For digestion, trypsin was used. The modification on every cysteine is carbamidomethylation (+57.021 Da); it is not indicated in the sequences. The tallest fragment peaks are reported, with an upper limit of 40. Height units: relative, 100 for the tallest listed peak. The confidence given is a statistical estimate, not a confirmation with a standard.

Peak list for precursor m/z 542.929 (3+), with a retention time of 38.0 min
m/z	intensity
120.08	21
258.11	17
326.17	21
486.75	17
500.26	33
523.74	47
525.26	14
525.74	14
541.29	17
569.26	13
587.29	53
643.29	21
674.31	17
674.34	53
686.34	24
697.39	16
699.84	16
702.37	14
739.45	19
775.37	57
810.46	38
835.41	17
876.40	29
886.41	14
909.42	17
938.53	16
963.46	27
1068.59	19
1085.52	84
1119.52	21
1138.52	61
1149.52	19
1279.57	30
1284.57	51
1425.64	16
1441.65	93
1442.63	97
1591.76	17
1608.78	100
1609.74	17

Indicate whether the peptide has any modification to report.
No, none.

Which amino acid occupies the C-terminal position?
Arginine, R.

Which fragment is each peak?
500.26 is y4 | 587.29 is y5 +S | 775.37 is y7 +TS | 876.40 is y8 +T | 963.46 is y9 +S | 525.74 is y10^2 +S | 569.26 is y11^2 +S | 1284.57 is y12 +F | 1119.52 is y11-H2O | 326.17 is b3-NH3 | 120.08 is imm. F

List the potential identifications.
QTLFSSSTTSSSTHR, 99%

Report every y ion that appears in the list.
y4, y5, y7, y8, y9, y10, y11 and y12.

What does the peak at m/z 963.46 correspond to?
The peak at m/z 963.46 is assigned to y9, which represents the last 9 residues (STTSSSTHR), charge 1+.